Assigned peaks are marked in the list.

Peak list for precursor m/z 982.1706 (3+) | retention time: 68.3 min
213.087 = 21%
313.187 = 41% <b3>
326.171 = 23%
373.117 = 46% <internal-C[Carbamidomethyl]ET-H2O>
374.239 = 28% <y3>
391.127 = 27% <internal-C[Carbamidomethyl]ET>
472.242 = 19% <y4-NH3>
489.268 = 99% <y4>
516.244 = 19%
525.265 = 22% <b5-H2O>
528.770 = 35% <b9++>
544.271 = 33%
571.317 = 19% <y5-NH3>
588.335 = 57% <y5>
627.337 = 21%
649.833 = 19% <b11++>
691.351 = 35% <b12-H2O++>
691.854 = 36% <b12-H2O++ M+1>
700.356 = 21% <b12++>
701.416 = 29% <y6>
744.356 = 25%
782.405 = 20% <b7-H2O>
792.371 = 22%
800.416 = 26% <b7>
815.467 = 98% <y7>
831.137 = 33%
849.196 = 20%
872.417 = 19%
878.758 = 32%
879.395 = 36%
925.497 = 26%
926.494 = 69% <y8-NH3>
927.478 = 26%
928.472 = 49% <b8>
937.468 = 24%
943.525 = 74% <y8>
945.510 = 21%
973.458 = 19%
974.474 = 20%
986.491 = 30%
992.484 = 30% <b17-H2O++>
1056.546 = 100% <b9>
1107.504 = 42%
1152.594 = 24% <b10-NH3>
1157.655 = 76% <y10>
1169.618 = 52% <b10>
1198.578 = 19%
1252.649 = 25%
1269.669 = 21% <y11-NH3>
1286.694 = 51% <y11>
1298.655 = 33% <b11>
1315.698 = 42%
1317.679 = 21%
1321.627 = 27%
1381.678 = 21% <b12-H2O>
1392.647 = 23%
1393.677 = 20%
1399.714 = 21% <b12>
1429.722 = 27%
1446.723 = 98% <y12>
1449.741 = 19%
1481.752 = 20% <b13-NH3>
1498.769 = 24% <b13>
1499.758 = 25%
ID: AIQTEKEQQIETVC[Carbamidomethyl]ETIQNLVDNIK
Match probability: 0.99
PTMs: carbamidomethylation on C14 | Precursor error: +1.4 ppm | Share of listed intensity explained: 65% | Bond coverage: 16 of 24 | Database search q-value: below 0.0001 | Order taken from the database: A1-Q3, T4-E7, T16-I17, N23-K25

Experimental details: Organism: Homo sapiens. Sample conditions: strain: HEK293T; material: cells; treatment: paclitaxel (mitotic arrest); time: mitosis; medium: DMEM with 10% fetal bovine serum; extract: anti-FLAG immunoprecipitation, in-gel digest. Enzyme: trypsin. Acquisition details: instrument Q Exactive HF, fragmentation HCD.